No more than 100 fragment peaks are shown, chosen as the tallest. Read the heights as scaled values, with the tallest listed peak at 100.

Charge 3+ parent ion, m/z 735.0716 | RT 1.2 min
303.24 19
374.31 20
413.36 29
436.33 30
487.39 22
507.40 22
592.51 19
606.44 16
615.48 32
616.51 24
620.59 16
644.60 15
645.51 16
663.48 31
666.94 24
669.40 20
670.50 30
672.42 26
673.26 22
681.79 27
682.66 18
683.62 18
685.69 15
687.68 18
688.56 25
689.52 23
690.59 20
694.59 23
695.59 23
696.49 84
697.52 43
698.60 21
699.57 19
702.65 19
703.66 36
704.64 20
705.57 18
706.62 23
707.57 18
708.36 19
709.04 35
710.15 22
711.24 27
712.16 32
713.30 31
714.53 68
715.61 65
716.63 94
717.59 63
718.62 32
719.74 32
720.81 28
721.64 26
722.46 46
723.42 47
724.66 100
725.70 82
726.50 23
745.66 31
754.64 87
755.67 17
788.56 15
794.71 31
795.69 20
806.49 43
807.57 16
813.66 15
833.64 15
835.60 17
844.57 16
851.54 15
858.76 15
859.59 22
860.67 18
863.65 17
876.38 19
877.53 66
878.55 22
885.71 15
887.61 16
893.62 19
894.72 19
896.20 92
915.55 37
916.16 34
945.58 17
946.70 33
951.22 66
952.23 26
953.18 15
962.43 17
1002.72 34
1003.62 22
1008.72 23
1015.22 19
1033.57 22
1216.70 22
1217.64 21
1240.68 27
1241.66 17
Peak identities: {"y18(2+)": 896.20, "y15(2+)": 754.64, "y6": 714.53, "b20(2+)": 951.22, "b19(2+)": 915.55, "y19(2+)": 946.70, "y5": 615.48, "b16(2+)": 745.66, "y13(2+)": 670.50, "b4": 413.36, "b11": 1008.72, "y4": 487.39, "y3": 374.31, "b21(2+)": 1015.22, "y2": 303.24, "y7": 813.66}
Possible identities:
1. VVITPGEPAGSGPDLVVQLAQR	confident
Modifications: none; Elemental formula: C97H163N27O31; Mass error: -3.6 ppm; Backbone bonds with an ion: 12 of 21; Observed mass: 2202.193 Da

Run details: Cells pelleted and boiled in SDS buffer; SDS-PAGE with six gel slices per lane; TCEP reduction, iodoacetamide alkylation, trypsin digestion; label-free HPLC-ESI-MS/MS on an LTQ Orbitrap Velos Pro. Protein digestion was performed with trypsin. Acquisition instrument: LTQ Orbitrap Velos. Fragment m/z values are accurate only to about 0.5.